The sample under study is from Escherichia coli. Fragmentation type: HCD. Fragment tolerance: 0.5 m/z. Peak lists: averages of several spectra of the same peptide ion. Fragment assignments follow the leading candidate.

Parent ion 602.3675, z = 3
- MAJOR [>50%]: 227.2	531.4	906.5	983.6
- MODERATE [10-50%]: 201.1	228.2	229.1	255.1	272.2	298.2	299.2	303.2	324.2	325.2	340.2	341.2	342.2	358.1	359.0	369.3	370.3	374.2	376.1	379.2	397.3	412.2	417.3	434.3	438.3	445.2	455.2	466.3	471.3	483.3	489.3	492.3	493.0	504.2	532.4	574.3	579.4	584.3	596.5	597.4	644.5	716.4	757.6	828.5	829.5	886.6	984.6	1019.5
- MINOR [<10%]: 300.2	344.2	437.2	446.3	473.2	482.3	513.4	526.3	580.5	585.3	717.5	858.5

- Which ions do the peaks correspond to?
  434.3 y4; 531.4 y5; 644.5 y6; 757.6 y7; 886.6 y8; 983.6 y9; 492.3 y9^2+; 227.2 b2; 298.2 b3; 482.3 b5; 596.5 b6; 201.1 y2-NH3; 417.3 y4-NH3; 513.4 y5-H2O; 579.4 b6-NH3; 532.4 y5 13C; 580.5 b6-NH3 13C; 597.4 b6 13C; 984.6 y9 13C

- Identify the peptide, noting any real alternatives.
  ILALANPEPEILPPL[Label:13C(6)]AK
Est. probability: 99%

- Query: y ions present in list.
  y4, y5, y6, y7, y8 and y9.